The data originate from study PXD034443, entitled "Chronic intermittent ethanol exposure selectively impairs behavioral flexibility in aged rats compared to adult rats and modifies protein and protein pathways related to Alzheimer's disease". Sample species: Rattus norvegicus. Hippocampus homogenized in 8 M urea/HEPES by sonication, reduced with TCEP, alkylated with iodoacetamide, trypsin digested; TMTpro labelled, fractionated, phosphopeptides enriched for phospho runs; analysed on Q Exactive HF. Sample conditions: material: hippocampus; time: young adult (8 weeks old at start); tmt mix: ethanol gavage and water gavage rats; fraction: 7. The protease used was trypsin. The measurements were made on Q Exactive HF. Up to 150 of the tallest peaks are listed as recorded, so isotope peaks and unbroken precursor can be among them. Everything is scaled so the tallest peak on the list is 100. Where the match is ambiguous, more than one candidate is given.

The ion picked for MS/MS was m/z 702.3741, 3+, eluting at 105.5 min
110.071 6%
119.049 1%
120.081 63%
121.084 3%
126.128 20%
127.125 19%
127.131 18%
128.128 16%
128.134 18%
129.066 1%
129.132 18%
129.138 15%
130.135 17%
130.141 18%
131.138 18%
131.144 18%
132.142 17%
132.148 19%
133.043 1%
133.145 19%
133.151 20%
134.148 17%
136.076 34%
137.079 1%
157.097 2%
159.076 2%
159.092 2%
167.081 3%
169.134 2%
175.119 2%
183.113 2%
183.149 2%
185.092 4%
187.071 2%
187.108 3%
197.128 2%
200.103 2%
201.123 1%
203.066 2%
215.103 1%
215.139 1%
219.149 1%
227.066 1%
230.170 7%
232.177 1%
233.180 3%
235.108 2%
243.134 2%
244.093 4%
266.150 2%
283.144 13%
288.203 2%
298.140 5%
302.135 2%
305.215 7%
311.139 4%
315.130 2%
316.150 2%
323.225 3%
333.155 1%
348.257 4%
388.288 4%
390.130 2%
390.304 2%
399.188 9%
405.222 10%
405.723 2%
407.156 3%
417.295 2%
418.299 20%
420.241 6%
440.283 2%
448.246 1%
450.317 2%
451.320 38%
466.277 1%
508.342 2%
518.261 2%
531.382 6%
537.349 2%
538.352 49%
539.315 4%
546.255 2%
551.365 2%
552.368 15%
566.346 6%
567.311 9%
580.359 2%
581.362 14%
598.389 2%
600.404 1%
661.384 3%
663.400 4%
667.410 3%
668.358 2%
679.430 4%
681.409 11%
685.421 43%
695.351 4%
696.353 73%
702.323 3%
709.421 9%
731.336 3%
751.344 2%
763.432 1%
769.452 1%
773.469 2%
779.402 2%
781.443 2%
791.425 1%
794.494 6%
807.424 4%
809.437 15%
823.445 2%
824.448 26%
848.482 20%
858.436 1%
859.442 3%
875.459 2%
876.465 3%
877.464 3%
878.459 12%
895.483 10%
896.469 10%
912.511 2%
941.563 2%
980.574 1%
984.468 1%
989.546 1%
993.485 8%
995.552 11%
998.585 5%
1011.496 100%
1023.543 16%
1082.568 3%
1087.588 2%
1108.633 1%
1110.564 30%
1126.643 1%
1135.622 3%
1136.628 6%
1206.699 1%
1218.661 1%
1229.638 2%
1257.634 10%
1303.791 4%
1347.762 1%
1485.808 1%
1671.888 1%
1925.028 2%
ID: [TMTpro]-DFELSDVFYFSK[TMTpro] 99%
Calculated monoisotopic mass: 2104.1014 Da
Share of listed intensity explained: 72%
Bonds covered: 11 of 11
Measured neutral mass: 2104.100 Da
Fragment ions: imm. F at 120.081; imm. F iso1 at 121.084; reporter at 126.128; reporter at 127.125; reporter at 127.131; reporter at 128.128; reporter at 128.134; reporter at 129.132; reporter at 129.138; reporter at 130.135; reporter at 130.141; reporter at 131.138; reporter at 131.144; reporter at 132.142; reporter at 132.148; reporter at 133.145; reporter at 133.151; reporter at 134.148; imm. Y at 136.076; imm. Y iso1 at 137.079; internal LS-H2O at 183.113; internal DV-CO at 187.108; internal LS at 201.123; internal SD at 203.066; internal DV at 215.103; internal EL-CO at 215.139; internal FS at 235.108; internal EL at 243.134; internal FY-CO at 283.144; internal LSD-H2O at 298.140; internal SDV at 302.135; cleaved tag at 305.215; internal FY at 311.139; internal LSD at 316.150; b1 at 420.241; y1 at 451.320; y2 at 538.352; a2 at 539.315; b2 at 567.311; y3-H2O at 667.410; a3 at 668.358; y3 at 685.421; b3 at 696.353; a4 at 781.443; b4-H2O at 791.425; b4 at 809.437; y4 at 848.482; b5-H2O at 878.459; b5 at 896.469; b6-H2O at 993.485; y5 at 995.552; b6 at 1011.496; a7 at 1082.568; b7 at 1110.564; a8 at 1229.638; b8 at 1257.634